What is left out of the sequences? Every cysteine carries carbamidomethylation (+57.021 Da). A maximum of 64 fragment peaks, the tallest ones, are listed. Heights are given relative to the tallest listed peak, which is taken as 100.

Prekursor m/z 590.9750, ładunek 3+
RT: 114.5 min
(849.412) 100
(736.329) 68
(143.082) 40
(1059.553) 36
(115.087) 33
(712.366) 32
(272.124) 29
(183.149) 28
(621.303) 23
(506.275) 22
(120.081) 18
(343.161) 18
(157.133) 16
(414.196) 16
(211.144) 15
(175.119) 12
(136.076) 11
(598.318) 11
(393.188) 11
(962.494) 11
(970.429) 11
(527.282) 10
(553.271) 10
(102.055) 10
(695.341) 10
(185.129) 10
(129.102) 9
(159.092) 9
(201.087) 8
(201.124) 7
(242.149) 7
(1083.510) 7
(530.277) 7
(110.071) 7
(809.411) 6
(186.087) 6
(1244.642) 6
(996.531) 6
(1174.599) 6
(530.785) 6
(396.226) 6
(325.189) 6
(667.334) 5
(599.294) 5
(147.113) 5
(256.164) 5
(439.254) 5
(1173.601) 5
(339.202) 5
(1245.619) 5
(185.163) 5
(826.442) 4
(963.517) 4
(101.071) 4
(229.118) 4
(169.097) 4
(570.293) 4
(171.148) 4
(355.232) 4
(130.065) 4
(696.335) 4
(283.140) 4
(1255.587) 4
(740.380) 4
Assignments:
| m/z | ion |
|---|---|
| 102.055 | imm. E |
| 115.087 | a2 |
| 143.082 | b2 |
| 157.133 | int. AI-28 |
| 175.119 | y1 |
| 183.149 | int. PL-28 |
| 185.129 | int. AI |
| 186.087 | int. AN |
| 201.087 | int. AE |
| 201.124 | int. IS |
| 211.144 | int. PL |
| 229.118 | int. LD |
| 256.164 | int. AAI |
| 272.124 | b3 |
| 283.140 | int. ANP |
| 325.189 | int. NPL |
| 343.161 | b4 |
| 393.188 | y3 |
| 396.226 | int. IANP |
| 414.196 | b5 |
| 439.254 | int. PLLD |
| 506.275 | y4 |
| 527.282 | b6 |
| 530.277 | y9^2+ |
| 598.318 | b7 |
| 621.303 | y5 |
| 695.341 | b8-17 |
| 712.366 | b8 |
| 736.329 | y6 |
| 809.411 | b9 |
| 849.412 | y7 |
| 962.494 | y8 |
| 1059.553 | y9 |
| 1173.601 | y10 |
| 1174.599 | y10 M+1 |
| 1244.642 | y11 |
Peptide matches:
  AAEAAIANPLLDDISMR: almost certain
Theoretical neutral mass: 1769.8982 Da; Matched intensity: 78%; Bond coverage: 14 of 16; Precursor neutral mass: 1769.903 Da

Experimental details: Digestion enzyme: trypsin. Instrument and fragmentation method: Orbitrap Exploris 480, HCD.